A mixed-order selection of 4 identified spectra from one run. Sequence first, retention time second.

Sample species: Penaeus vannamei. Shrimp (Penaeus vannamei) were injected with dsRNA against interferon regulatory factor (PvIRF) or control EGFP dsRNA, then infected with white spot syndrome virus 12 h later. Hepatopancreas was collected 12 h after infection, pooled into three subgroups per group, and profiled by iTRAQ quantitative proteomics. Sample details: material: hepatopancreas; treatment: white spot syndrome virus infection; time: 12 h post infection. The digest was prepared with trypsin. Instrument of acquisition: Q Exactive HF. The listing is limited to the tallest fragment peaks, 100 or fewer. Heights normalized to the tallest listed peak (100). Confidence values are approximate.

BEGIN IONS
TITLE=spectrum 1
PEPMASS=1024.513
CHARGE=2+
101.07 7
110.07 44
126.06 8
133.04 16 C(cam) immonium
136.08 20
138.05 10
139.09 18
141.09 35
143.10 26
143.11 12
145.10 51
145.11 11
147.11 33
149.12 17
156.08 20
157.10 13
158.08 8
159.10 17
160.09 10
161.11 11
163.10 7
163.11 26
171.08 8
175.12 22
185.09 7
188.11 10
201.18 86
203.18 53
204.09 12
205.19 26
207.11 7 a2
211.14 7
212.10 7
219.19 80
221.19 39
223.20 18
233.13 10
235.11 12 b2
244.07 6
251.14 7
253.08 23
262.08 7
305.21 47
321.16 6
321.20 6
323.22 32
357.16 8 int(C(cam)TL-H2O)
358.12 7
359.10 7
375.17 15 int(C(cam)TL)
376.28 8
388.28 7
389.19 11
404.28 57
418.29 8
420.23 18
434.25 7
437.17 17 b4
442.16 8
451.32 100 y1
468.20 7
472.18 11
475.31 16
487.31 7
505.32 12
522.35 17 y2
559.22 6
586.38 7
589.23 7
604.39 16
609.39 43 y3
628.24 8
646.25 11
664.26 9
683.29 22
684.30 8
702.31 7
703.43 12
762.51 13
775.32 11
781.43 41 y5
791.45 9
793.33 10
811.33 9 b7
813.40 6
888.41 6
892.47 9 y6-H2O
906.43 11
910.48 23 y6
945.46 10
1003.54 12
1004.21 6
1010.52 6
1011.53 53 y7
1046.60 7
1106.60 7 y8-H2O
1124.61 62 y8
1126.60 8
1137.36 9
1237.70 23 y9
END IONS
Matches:
- FSSDC(cam)TLILTEGDSAK(itraq8): 99%
RT: 40.2 min

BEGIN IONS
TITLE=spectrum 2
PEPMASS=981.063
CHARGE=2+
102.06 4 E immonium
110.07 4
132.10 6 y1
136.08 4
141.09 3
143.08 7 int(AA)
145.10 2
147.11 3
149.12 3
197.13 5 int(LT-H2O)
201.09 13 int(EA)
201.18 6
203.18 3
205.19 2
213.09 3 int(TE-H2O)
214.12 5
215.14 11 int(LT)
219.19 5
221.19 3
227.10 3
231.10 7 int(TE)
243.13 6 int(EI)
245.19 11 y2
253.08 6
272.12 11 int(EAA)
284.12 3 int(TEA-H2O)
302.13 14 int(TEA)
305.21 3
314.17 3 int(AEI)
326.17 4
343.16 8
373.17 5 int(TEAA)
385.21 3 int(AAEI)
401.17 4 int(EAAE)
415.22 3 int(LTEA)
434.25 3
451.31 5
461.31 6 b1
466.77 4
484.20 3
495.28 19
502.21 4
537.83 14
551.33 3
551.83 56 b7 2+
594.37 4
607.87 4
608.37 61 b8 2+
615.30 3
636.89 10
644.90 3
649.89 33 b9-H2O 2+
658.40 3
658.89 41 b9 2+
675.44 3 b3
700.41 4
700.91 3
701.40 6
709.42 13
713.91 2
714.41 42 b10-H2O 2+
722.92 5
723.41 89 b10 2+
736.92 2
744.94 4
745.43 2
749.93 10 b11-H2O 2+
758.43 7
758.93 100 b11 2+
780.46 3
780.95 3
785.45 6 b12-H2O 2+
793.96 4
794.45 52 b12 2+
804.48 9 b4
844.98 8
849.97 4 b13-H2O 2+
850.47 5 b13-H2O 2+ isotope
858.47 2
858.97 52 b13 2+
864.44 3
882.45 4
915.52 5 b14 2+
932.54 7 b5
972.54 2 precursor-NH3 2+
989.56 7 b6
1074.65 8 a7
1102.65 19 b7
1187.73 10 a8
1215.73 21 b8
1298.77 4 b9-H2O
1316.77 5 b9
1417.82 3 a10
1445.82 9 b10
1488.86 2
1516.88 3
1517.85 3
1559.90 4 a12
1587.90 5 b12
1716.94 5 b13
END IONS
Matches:
- (itraq8)-RLTEQGLLTEAAEIL: 99%
RT: 55.9 min

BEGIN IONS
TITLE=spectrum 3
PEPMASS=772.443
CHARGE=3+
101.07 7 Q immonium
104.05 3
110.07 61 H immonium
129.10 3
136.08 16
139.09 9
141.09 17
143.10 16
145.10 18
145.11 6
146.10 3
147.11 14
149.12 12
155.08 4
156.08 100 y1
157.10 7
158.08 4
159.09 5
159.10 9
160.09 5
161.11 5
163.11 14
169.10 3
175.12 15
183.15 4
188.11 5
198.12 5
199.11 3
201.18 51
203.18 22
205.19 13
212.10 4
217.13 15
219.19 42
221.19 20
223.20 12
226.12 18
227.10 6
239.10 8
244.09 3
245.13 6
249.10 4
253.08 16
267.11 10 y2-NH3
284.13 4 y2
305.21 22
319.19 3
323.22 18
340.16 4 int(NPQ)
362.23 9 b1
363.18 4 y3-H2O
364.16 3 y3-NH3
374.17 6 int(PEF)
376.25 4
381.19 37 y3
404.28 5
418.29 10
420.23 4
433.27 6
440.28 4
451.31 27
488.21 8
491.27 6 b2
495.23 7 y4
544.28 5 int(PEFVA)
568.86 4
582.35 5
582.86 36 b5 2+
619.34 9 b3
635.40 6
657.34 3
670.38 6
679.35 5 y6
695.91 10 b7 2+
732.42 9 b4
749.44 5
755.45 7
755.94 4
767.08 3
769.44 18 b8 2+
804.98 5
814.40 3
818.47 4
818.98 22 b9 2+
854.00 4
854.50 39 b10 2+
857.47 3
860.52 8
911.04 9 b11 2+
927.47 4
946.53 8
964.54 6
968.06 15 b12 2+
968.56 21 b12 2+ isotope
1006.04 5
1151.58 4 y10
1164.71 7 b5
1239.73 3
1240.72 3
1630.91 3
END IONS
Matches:
- (itraq8)-GEQLK(itraq8)PEFVAINPQH: 90%
RT: 38.6 min

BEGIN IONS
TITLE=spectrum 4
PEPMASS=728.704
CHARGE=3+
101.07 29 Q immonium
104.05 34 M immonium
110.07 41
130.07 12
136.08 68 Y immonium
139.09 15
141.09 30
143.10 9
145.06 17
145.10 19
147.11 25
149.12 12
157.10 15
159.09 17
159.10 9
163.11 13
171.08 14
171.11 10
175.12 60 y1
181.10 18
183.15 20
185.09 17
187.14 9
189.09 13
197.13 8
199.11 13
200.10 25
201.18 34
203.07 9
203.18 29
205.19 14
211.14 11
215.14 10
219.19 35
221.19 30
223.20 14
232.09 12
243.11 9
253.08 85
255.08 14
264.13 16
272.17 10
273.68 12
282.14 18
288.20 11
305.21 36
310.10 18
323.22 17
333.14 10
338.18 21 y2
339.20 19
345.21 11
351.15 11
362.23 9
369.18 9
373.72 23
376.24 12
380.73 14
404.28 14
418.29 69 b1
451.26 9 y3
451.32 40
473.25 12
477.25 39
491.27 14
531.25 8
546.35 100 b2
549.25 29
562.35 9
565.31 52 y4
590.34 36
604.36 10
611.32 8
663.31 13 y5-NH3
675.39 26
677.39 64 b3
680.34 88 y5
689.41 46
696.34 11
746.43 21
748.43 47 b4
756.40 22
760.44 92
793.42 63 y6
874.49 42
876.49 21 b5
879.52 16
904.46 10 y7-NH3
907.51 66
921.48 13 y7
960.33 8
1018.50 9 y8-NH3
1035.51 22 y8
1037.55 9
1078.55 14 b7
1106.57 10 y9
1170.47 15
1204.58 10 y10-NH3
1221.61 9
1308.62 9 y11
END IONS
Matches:
- (itraq8)-LQMAQSDANQIN(deam)NLYR: 95%
RT: 43.9 min